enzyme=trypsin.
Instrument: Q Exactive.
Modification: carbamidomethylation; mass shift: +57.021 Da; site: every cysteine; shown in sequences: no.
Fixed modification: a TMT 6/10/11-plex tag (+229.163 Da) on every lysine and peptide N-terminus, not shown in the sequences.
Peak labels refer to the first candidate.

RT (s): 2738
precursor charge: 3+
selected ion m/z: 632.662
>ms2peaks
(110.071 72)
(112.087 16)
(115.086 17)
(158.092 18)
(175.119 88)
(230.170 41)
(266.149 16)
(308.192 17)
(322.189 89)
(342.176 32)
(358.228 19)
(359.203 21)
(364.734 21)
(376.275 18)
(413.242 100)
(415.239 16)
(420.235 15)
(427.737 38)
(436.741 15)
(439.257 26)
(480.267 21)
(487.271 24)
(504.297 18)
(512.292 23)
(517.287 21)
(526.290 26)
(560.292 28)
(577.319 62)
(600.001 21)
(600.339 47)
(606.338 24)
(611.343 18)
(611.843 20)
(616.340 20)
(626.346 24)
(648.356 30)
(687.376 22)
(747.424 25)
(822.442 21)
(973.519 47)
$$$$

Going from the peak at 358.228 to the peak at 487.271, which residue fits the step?
The residue mass of glutamate (E) is 129.043, which matches the gap of 129.043.

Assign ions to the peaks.
y1 +R at 175.119, y4 +PAH at 480.267, y5 +P at 577.319, y6 +A at 648.356, y7 +V at 747.424, y9 +PE at 973.519, b1 +Q at 358.228, b2 +E at 487.271, b3^2 +R at 322.189, y1-NH3 at 158.092, y5-NH3 at 560.292, b3-NH3 at 626.346, b5-H3PO4^2 at 413.242, b7-H3PO4^2 at 526.290, b9-H3PO4^2 at 611.343, precursor-H3PO4^3 at 600.001, internal-APP at 266.149, imm H at 110.071, imm R-NH3 at 112.087, cleaved tag at 230.170, b9-H3PO4^2 isotope at 611.843

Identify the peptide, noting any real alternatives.
QERLS(ph)PEVAPPAHR (0.99)

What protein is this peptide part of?
Smad nuclear-interacting protein 1 (SNIP1, Q8TAD8), residues 31 to 44.

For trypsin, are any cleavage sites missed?
The enzyme failed to cut after R3, giving a count of 1.

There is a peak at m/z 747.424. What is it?
mz=747.424; ion=y7; description=the last 7 residues (VAPPAHR), charge 1+